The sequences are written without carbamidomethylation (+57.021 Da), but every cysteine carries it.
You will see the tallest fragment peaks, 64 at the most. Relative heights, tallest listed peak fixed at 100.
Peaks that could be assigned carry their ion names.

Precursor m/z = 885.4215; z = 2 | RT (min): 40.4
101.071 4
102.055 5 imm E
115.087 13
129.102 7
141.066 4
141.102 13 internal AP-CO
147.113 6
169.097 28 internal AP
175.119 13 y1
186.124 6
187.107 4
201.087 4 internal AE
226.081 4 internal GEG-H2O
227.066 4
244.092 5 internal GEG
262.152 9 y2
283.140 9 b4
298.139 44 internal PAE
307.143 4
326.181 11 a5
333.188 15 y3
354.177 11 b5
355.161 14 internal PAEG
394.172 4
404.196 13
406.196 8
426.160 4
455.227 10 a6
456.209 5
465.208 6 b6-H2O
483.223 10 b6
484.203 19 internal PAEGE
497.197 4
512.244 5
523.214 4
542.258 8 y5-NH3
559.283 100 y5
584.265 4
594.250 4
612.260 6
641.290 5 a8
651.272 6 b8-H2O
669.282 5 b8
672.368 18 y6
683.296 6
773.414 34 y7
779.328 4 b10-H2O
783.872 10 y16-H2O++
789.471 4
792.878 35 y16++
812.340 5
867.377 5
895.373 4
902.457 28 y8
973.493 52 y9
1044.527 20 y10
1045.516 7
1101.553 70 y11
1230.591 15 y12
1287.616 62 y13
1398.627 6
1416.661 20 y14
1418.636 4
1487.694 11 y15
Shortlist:
  GGAPAEGEGAAETLPEASR (firm)
Theoretical neutral mass: 1768.8228 Da
Precursor error: +3.2 ppm
Taxon: Homo sapiens
Observed mass: 1768.828 Da
Residues the ladder does not order: G1-A3, P15-E16

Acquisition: The biological material was derived from Homo sapiens. Experimental condition: strain: VCaP; material: prostate cancer cell line. The proteins were cleaved with trypsin. Recorded with HCD fragmentation (instrument: Q Exactive Plus).